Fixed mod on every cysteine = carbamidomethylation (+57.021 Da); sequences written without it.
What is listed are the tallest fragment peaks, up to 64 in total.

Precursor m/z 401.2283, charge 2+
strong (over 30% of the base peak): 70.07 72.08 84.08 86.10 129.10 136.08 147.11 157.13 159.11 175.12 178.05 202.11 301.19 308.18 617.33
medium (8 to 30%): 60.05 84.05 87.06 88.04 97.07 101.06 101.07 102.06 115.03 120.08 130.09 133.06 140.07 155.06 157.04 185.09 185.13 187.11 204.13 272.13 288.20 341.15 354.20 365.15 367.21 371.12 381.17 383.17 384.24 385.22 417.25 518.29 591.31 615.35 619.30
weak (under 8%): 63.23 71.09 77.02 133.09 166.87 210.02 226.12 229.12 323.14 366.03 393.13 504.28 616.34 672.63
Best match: SVPTELR (firm)
Chemical formula: C34H60N10O12; Precursor mass error: +3.5 ppm; Intensity explained: 38%; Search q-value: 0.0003; Species: Saccharomyces cerevisiae; Residues the ladder does not order: S1-V2
Ion assignments:
60.05  a1
70.07  imm(P)
72.08  imm(V)
84.05  imm(E-H2O)
86.10  imm(L/I)
102.06  imm(E)
159.11  a2
175.12  y1
187.11  b2
288.20  y2
308.18  y5++
417.25  y3
518.29  y4
615.35  y5

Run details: Sample species: Saccharomyces cerevisiae. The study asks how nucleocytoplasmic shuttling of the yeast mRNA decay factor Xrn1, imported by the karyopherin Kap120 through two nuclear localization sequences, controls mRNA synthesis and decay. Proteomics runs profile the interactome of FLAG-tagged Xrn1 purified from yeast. Recorded for this sample: treatment: anti-FLAG pull-down (bait Xrn1-FLAG); extract: SDS-PAGE in-gel tryptic digest. Enzyme: trypsin. Fragmentation: HCD; instrument: Q Exactive.